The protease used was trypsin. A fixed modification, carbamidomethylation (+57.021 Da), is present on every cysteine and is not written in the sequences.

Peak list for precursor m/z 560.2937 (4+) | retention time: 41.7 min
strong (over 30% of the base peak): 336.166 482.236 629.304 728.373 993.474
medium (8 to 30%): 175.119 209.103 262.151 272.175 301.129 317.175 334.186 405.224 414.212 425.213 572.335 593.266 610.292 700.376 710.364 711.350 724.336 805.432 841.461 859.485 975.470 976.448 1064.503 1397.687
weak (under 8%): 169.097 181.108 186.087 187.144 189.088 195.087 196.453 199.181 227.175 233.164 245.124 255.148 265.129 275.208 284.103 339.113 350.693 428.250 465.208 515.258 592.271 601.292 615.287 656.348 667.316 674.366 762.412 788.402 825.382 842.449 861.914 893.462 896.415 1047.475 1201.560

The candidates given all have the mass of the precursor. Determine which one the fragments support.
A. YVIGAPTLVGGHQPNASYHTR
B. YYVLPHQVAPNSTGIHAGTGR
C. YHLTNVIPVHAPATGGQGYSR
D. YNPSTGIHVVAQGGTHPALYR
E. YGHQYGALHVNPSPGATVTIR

YHLTNVIPVHAPATGGQGYSR, choice C. Counting the matched b and y ions gives 2 for A, 1 for B, 21 for C, 1 for D and 2 for E.

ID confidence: 99%
Assigned peaks: y1+ (175.119), y2+ (262.151), y3+ (425.213), y4+ (482.236), y5+ (610.292), y6+ (667.316), y7+ (724.336), y8+ (825.382), y9+ (896.415), y10+ (993.474), y11+ (1064.503), y12+ (1201.560), y12++ (601.292), y14+ (1397.687), y16++ (805.432), b2+ (301.129), b3+ (414.212), b4+ (515.258), b5+ (629.304), b6+ (728.373), b7+ (841.461), y2-NH3+ (245.124), y4-NH3+ (465.208), y5-NH3+ (593.266), y10-H2O+ (975.470), y10-NH3+ (976.448), y11-NH3+ (1047.475), b6-H2O+ (710.364), b6-NH3+ (711.350), a6+ (700.376), int(AP) (169.097), int(HA-CO) (181.108), int(GQ) (186.087), int(HA) (209.103), int(PVH) (334.186), int(PVHA) (405.224), int(LTNV) (428.250)